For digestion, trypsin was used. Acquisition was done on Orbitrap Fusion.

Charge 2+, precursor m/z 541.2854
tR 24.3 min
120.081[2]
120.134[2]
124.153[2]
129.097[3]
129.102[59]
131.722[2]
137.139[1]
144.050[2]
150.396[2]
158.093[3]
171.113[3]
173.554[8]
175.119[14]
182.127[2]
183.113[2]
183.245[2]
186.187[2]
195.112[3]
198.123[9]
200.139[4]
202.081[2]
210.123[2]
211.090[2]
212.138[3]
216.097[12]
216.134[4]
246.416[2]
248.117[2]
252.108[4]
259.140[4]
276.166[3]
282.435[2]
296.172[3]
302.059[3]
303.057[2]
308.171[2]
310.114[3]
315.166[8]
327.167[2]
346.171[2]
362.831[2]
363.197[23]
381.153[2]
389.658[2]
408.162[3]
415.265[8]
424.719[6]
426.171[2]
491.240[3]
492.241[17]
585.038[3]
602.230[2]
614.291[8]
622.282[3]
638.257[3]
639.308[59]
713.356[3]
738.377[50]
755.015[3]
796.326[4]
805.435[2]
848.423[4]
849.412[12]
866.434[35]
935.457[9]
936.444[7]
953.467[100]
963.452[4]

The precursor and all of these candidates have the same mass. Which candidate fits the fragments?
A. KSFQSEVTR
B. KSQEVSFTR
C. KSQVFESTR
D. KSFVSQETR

Answer C: KSQVFESTR. Number of matched b and y ions: 6 for A, 6 for B, 9 for C and 6 for D.

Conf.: 0.99
Marked peaks: F immonium at 120.081 | y1-NH3+ at 158.093 | y1+ at 175.119 | b2-H2O+ at 198.123 | internal SQ at 216.097 | b2+ at 216.134 | y2-NH3+ at 259.140 | y2+ at 276.166 | internal SQV at 315.166 | b3-NH3+ at 327.167 | y3-NH3+ at 346.171 | y3+ at 363.197 | y7-H2O++ at 424.719 | y4+ at 492.241 | y5-NH3+ at 622.282 | y5+ at 639.308 | y6+ at 738.377 | y7-H2O+ at 848.423 | y7-NH3+ at 849.412 | y7+ at 866.434 | y8-H2O+ at 935.457 | y8-NH3+ at 936.444 | y8+ at 953.467
Probably co-isolated: HNSSPDTGLVGDHASK/3 at m/z 541.26, with b2+ at 252.108 | b4+ at 426.171 | y6+ at 614.291 | y7+ at 713.356 | b8+ at 796.326